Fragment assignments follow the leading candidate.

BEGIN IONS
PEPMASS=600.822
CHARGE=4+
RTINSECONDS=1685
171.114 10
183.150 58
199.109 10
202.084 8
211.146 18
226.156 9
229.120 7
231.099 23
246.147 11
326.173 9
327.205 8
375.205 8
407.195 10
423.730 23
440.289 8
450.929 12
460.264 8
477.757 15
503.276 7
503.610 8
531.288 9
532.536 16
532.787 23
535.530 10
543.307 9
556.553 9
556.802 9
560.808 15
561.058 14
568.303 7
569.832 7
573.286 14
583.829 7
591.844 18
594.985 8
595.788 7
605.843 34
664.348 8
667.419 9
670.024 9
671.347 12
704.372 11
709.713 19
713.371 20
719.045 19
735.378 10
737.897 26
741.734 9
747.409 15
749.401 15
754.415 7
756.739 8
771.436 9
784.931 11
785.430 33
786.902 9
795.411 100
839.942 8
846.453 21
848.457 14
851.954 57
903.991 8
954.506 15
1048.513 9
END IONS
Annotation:
ion	m/z
y2	246.147
b2	199.109
b3	327.205
b4	440.289
b6	667.419
b10++	605.843
b12+++	460.264
b13++	754.415
b13+++	503.276
b15++	839.942
b16++	903.991
b18+++	670.024
b19+++	719.045
b20+++	756.739
y2-NH3	229.120
y3-H2O	375.205
y6-H2O	704.372
a2	171.114
b13+++ isotope	503.610
Possible sequences:
1. TPKIQVYSRHPAENGKSNFLN - 99%
Chemical formula: C106H166N32O32; Matched intensity: 20%; Bonds covered: 12 of 20; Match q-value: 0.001; Source protein: Beta-2-microglobulin (B2M, P61769); Location: 24-44; Residues the ladder does not order: T1-P2, Q5-V6, Y7-H10, P11-A12, N14-G15, S17-N18

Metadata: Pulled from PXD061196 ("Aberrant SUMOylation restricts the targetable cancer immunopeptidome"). The sample comes from Homo sapiens. Sample conditions: strain: Karpas-1106P; material: cells (cell line); health: primary mediastinal large B-cell lymphoma; extract: HLA class-I bound peptides (W6/32 immunopurification). The workflow contained no protease digestion step. MS/MS on Q Exactive, fragmentation by HCD.